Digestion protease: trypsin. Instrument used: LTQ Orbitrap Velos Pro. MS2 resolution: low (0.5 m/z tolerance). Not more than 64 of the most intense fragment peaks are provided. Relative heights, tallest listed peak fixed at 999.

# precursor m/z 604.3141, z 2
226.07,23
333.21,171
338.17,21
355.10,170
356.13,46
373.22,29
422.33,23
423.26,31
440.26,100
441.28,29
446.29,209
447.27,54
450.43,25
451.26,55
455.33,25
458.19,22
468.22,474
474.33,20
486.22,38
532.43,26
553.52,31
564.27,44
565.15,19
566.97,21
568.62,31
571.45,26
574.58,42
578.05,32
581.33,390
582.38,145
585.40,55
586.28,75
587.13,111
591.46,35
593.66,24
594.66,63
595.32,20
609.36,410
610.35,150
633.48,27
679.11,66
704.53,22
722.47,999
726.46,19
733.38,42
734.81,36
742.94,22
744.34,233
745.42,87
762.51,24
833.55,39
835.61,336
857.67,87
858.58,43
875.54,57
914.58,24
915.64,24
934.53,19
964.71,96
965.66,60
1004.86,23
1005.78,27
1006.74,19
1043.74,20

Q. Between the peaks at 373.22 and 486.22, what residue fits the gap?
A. Taking the difference yields 113.00, in agreement with leucine or isoleucine (L/I), residue mass 113.08.

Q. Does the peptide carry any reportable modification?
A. None to report.

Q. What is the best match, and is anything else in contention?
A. ENEILYLGEK (0.99)

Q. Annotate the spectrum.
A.
* 226.07 = b2-H2O+
* 333.21 = y3+
* 355.10 = b3-H2O+
* 373.22 = b3+
* 446.29 = y4+
* 447.27 = y4+ 13C
* 458.19 = a4+
* 468.22 = b4-H2O+
* 486.22 = b4+
* 581.33 = b5-H2O+
* 582.38 = b5-H2O+ 13C
* 591.46 = y5-H2O+
* 609.36 = y5+
* 610.35 = y5+ 13C
* 704.53 = y6-H2O+
* 722.47 = y6+
* 744.34 = b6-H2O+
* 762.51 = b6+
* 835.61 = y7+
* 875.54 = b7+
* 914.58 = b8-H2O+
* 964.71 = y8+
* 965.66 = y8+ 13C